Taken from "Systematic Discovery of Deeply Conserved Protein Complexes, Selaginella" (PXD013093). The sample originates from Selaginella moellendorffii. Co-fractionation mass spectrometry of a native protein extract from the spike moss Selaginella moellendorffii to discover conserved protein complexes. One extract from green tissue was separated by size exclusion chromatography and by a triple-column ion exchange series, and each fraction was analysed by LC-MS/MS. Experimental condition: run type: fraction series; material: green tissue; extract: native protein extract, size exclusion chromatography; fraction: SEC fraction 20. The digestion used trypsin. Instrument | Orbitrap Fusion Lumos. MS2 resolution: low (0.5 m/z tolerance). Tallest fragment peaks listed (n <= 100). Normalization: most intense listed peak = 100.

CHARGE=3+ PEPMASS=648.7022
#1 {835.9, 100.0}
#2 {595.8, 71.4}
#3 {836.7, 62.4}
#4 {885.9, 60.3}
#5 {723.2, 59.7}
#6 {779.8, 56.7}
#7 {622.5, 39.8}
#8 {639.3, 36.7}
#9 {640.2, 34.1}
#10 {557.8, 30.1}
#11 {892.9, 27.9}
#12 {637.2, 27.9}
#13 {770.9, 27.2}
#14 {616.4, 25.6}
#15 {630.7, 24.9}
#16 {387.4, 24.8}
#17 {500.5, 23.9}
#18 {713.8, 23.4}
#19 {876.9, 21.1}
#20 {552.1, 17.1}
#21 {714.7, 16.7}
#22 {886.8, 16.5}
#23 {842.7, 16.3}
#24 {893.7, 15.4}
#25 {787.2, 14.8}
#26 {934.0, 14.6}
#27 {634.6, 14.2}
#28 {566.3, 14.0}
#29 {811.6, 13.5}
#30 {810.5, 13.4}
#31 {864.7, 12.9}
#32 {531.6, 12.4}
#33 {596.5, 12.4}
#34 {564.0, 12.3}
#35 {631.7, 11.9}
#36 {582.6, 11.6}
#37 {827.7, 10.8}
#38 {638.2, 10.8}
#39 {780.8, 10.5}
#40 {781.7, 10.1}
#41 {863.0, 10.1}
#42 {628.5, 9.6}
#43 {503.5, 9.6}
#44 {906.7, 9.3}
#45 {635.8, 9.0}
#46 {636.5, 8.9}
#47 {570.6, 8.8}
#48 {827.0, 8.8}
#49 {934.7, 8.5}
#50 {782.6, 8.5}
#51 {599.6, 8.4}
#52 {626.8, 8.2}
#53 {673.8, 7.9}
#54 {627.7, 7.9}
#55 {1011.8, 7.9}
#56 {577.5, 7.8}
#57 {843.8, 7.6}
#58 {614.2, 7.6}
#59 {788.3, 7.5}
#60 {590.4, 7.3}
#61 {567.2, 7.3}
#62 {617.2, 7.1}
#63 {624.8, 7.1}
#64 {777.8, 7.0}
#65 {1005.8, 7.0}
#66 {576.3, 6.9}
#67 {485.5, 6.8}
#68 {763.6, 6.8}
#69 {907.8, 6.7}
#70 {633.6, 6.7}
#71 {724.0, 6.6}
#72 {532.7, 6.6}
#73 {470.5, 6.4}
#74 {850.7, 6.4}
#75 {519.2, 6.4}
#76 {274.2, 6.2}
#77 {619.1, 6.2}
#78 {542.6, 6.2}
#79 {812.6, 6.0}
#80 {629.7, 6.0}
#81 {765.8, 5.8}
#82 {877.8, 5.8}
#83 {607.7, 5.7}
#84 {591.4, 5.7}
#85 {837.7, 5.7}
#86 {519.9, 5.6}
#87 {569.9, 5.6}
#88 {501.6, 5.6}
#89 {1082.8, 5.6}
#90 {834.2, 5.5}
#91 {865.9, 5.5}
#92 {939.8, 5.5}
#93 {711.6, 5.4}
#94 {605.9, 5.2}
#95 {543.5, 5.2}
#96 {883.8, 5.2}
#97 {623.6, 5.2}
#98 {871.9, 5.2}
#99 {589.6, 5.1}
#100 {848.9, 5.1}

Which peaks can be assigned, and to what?
274.2 y2; 387.4 y3; 470.5 b9^2; 500.5 y4; 501.6 y4 isotope; 503.5 y8^2; 552.1 b10^2; 599.6 y5; 616.4 b11^2; 634.6 b6-H2O; 713.8 y6; 723.2 b13^2; 763.6 b7-H2O; 779.8 b14^2; 835.9 b15^2; 842.7 y7; 843.8 y7 isotope; 885.9 b16^2; 939.8 b9; 1005.8 y8

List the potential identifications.
TVRPVVETGYENVLLVR (confidence 0.99)

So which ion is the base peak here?
m/z 835.9: b15^2, the first 15 residues (TVRPVVETGYENVLL), charge 2+.